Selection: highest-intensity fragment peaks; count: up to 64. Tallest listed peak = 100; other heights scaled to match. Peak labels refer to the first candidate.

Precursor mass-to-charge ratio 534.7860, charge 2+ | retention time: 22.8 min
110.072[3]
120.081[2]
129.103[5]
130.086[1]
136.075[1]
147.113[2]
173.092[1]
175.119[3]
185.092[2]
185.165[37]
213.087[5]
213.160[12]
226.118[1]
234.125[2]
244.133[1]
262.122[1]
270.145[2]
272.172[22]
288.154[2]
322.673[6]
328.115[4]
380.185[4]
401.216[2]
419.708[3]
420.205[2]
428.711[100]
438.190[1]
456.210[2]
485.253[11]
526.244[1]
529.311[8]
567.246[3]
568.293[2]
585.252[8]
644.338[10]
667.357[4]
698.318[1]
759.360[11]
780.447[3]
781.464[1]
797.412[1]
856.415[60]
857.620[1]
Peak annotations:
175.119 y1 +R
272.172 y2 +P
401.216 y3 +E
529.311 y4 +K
644.338 y5 +D
322.673 y5²⁺
759.360 y6 +D
380.185 y6²⁺
856.415 y7 +P
428.711 y7²⁺
485.253 y8²⁺ +L
213.160 b2 +VL
797.412 b7
419.708 y7-H2O²⁺
185.165 a2
185.092 int. PD-CO
213.087 int. PD
328.115 int. PDD
456.210 int. PDDK
585.252 int. PDDKE
Top candidate: VLPDDKEPR, 0.99
Mods: none | Formula: C46H77N13O16 | Calculated monoisotopic mass: 1067.5611 Da | Mass error: -3.4 ppm | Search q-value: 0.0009 | Order not fixed by the main ion series: none

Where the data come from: Origin (species): Rattus norvegicus. The sample: strain: BXH6 recombinant inbred; material: liver; genotype: wild type. The proteins underwent trypsin digestion. Spectra were acquired by HCD fragmentation; the instrument was Orbitrap Exploris 480.